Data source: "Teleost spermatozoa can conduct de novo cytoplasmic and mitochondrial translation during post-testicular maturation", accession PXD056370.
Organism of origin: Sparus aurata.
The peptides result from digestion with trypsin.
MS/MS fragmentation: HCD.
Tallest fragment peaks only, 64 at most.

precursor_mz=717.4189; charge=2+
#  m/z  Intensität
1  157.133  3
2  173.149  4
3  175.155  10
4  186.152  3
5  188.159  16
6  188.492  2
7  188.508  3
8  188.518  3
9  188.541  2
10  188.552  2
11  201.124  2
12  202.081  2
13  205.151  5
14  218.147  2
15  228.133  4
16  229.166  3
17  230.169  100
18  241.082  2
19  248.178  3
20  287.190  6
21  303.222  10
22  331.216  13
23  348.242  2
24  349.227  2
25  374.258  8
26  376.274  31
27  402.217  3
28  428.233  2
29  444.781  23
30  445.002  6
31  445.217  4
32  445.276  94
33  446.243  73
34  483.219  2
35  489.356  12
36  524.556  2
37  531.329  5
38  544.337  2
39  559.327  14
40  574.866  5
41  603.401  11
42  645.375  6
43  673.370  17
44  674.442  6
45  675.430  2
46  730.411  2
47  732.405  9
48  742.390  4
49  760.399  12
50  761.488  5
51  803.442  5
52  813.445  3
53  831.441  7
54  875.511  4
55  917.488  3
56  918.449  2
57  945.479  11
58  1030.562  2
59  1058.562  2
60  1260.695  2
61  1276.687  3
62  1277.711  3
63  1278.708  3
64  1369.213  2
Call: (+229.16)-TDLNSANLK(+229.16), 0.99
Mods: a TMT 6/10/11-plex tag on the N-terminus and a TMT 6/10/11-plex tag on K9
Elemental formula: C56[13C]8H110N14[15N]2O20
Precursor mass error: -4.1 ppm
Species: Sparus aurata
Fragment assignments: 376.274 y1 +K(+229.16), 489.356 y2 +L, 603.401 y3 +N, 674.442 y4 +A, 875.511 y6 +NS, 331.216 b1 +(+229.16)-T, 446.243 b2 +D, 559.327 b3 +L, 673.370 b4 +N, 760.399 b5 +S, 831.441 b6 +A, 945.479 b7 +N, 1058.562 b8 +L, 428.233 b2-H2O, 742.390 b5-H2O, 303.222 a1, 531.329 a3, 645.375 a4, 732.405 a5, 803.442 a6, 917.488 a7, 1030.562 a8, 230.169 whole tag